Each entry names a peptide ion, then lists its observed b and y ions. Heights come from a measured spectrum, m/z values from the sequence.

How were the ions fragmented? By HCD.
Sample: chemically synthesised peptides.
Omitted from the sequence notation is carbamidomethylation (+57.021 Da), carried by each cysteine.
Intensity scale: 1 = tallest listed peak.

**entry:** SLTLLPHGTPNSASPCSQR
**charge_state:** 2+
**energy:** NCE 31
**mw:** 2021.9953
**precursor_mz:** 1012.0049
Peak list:
(175.119, 0.13) y1,(201.123, 0.10) b2,(302.171, 0.43) b3,(303.178, 0.07) y2,
(415.255, 0.24) b4,(528.339, 0.08) b5,(647.293, 0.14) y5,(699.813, 0.12) y13^2,
(734.325, 0.10) y6,(748.339, 0.72) y14^2,(805.362, 0.08) y7,(892.394, 0.05) y8,
(1103.490, 0.46) y10,(1204.537, 0.11) y11,(1261.559, 0.34) y12,(1398.618, 0.08) y13,
(1495.671, 1.00) y14,(1608.755, 0.05) y15
END

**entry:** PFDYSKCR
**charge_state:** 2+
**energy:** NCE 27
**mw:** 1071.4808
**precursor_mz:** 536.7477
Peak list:
(175.119, 0.05) y1,(245.128, 0.28) b2,(335.150, 0.06) y2,(357.174, 0.03) y5^2,
(360.155, 0.33) b3,(414.687, 0.16) y6^2,(463.245, 0.08) y3,(488.221, 0.52) y7^2,
(523.219, 0.06) b4,(550.277, 0.28) y4,(610.251, 0.03) b5,(713.340, 0.35) y5,
(738.346, 0.02) b6,(828.367, 1.00) y6,(898.376, 0.01) b7,(975.435, 0.44) y7
END

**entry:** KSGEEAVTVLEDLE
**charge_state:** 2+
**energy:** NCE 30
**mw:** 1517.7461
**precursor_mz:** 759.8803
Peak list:
(148.060, 0.45) y1,(261.145, 0.52) y2,(376.171, 0.10) y3,(401.701, 0.05) b8^2,
(402.198, 0.06) b4,(451.235, 0.19) b9^2,(505.214, 0.09) y4,(507.777, 0.18) b10^2,
(531.241, 0.07) b5,(572.298, 0.13) b11^2,(602.278, 0.14) b6,(618.298, 0.15) y5,
(629.812, 0.16) b12^2,(686.354, 0.07) b13^2,(701.346, 0.56) b7,(717.367, 0.02) y6,
(802.394, 0.32) b8,(818.414, 0.04) y7,(901.463, 1.00) b9,(1014.547, 0.35) b10,
(1143.589, 0.20) b11,(1258.616, 0.61) b12,(1371.700, 0.03) b13
END

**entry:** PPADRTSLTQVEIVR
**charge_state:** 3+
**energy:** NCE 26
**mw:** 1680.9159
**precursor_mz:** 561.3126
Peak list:
(175.119, 0.03) y1,(195.113, 0.01) b2,(387.271, 0.03) y3,(419.725, 0.01) b8^2,
(470.248, 0.01) b9^2,(516.314, 0.07) y4,(534.278, 0.05) b10^2,(583.812, 0.04) b11^2,
(615.382, 0.08) y5,(648.333, 0.06) b12^2,(651.380, 0.03) y11^2,(704.875, 0.02) b13^2,
(708.894, 0.01) y12^2,(743.441, 0.06) y6,(744.412, 0.16) y13^2,(754.409, 0.01) b14^2,
(792.939, 1.00) y14^2,(844.489, 0.02) y7
END

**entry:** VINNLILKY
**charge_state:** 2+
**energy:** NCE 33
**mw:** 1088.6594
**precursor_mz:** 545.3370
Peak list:
(182.081, 0.23) y1,(213.160, 0.64) b2,(310.176, 1.00) y2,(327.203, 0.14) b3,
(423.260, 0.57) y3,(441.246, 0.17) b4,(495.803, 0.02) y8^2,(536.344, 0.27) y4,
(554.330, 0.24) b5,(649.428, 0.11) y5,(667.414, 0.07) b6,(763.471, 0.15) y6,
(780.498, 0.01) b7,(877.514, 0.88) y7,(990.598, 0.20) y8
END

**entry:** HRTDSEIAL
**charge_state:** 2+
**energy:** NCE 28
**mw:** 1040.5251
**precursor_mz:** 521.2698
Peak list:
(132.102, 0.21) y1,(203.139, 0.41) y2,(255.625, 0.01) b4^2,(294.167, 0.02) b2,
(299.141, 0.01) b5^2,(316.223, 0.02) y3,(363.662, 0.61) b6^2,(395.215, 0.01) b3,
(420.204, 1.00) b7^2,(455.723, 0.76) b8^2,(510.242, 0.05) b4,(597.274, 0.02) b5,
(726.317, 0.88) b6,(839.401, 0.57) b7,(904.473, 0.01) y8,(910.438, 0.25) b8
END

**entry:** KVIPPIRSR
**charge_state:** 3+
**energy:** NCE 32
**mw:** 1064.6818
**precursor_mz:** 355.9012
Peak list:
(175.119, 0.05) y1,(228.171, 0.01) b2,(262.151, 0.02) y2,(266.172, 0.01) y4^2,
(314.698, 0.14) y5^2,(341.255, 0.01) b3,(363.224, 1.00) y6^2,(418.252, 0.01) y3,
(419.767, 0.17) y7^2,(438.307, 0.01) b4,(469.301, 0.07) y8^2,(531.336, 0.01) y4,
(628.389, 0.15) y5,(725.442, 0.14) y6
END

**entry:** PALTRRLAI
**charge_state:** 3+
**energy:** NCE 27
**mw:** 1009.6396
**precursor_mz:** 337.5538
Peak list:
(132.102, 0.03) y1,(169.097, 0.02) b2,(203.139, 0.02) y2,(282.181, 0.01) b3,
(314.716, 0.01) y5^2,(316.223, 0.01) y3,(348.219, 0.01) b6^2,(365.240, 0.14) y6^2,
(404.761, 0.01) b7^2,(421.782, 0.19) y7^2,(440.280, 0.01) b8^2,(457.301, 1.00) y8^2,
(472.324, 0.01) y4,(628.425, 0.01) y5,(695.431, 0.01) b6,(729.473, 0.01) y6
END

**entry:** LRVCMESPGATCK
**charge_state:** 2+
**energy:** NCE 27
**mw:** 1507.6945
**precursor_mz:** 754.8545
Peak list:
(147.113, 0.43) y1,(307.143, 0.81) y2,(408.191, 0.49) y3,(529.292, 0.15) b4,
(551.263, 0.14) b10^2,(633.302, 0.72) y6,(660.332, 0.12) b5,(681.802, 1.00) b12^2,
(720.334, 0.47) y7,(789.375, 0.39) b6,(876.407, 0.76) b7,(980.418, 0.09) y9,
(1030.481, 0.14) b9,(1101.518, 0.48) b10,(1202.566, 0.58) b11,(1239.517, 0.10) y11,
(1362.596, 0.31) b12
END

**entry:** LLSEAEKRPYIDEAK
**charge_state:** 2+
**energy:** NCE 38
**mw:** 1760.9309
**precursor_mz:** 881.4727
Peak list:
(147.113, 0.84) y1,(218.150, 0.94) y2,(227.175, 1.00) b2,(314.207, 0.20) b3,
(347.193, 0.27) y3,(462.219, 0.45) y4,(738.367, 0.26) y6,(768.389, 0.27) y13^2,
(824.931, 0.49) y14^2,(835.420, 0.28) y7,(927.526, 0.26) b8,(991.521, 0.41) y8,
(1119.616, 0.54) y9,(1248.658, 0.29) y10,(1415.753, 0.68) b12,(1535.770, 0.80) y13,
(1544.796, 0.23) b13
END

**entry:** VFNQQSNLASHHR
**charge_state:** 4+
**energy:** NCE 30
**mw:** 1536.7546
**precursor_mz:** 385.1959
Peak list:
(175.119, 0.58) y1,(225.122, 0.21) y3^2,(247.144, 0.32) b2,(268.638, 0.34) y4^2,
(304.157, 0.49) y5^2,(312.178, 0.56) y2,(360.699, 0.35) y6^2,(361.187, 0.23) b3,
(417.720, 0.18) y7^2,(449.237, 0.34) y3,(461.236, 0.40) y8^2,(489.246, 0.21) b4,
(536.269, 1.00) y4,(589.295, 0.07) y10^2,(607.306, 0.97) y5,(720.390, 0.20) y6,
(921.465, 0.02) y8
END

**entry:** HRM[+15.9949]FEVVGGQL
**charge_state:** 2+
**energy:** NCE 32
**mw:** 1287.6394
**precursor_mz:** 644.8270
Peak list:
(132.102, 0.20) y1,(260.160, 0.31) y2,(359.160, 0.69) b5^2,(408.695, 0.80) b6^2,
(458.229, 0.51) b7^2,(473.272, 0.23) y5,(486.740, 0.36) b8^2,(515.250, 0.61) b9^2,
(579.280, 0.40) b10^2,(717.314, 0.68) b5,(816.382, 0.80) b6,(915.451, 1.00) b7,
(972.472, 0.27) b8,(1029.493, 0.57) b9
END

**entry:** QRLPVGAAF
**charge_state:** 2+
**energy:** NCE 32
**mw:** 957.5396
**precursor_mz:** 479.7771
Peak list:
(166.086, 1.00) y1,(237.123, 0.43) y2,(248.156, 0.03) b4^2,(285.167, 0.08) b2,
(297.690, 0.02) b5^2,(308.160, 0.01) y3,(326.200, 0.11) b6^2,(361.719, 0.23) b7^2,
(365.182, 0.01) y4,(397.238, 0.03) b8^2,(398.251, 0.09) b3,(561.303, 0.02) y6,
(594.372, 0.19) b5,(651.394, 0.49) b6,(722.431, 0.99) b7,(793.468, 0.51) b8,
(830.488, 0.01) y8
END